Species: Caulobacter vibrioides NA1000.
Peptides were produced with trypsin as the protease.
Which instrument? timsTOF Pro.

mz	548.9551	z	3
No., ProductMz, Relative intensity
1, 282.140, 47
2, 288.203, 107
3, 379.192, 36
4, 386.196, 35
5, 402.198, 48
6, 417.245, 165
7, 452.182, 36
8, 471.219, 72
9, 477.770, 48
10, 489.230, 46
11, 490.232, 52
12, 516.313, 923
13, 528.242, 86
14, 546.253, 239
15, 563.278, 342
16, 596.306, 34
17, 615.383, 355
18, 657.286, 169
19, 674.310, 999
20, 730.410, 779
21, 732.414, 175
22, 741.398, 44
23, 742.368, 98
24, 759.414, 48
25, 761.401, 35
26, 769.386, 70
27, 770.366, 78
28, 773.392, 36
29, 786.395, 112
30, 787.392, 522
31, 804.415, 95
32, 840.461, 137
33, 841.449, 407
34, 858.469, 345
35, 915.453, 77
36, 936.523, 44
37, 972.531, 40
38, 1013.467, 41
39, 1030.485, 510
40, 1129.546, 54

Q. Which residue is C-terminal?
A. R = arginine.

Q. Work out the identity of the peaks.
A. 288.203 y2 +LR, 417.245 y3 +E, 516.313 y4 +V, 615.383 y5 +V, 730.410 y6 +D, 858.469 y7 +Q, 402.198 b4, 489.230 b5 +S, 546.253 b6 +G, 674.310 b7 +Q, 787.392 b8 +L, 915.453 b9 +Q, 1030.485 b10 +D, 1129.546 b11 +V, 840.461 y7-H2O, 841.449 y7-NH3, 477.770 y8-NH3++, 471.219 b5-H2O, 528.242 b6-H2O, 657.286 b7-NH3, 769.386 b8-H2O, 770.366 b8-NH3

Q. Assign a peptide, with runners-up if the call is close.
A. KGDTSGQLQDVVELR, probability 99%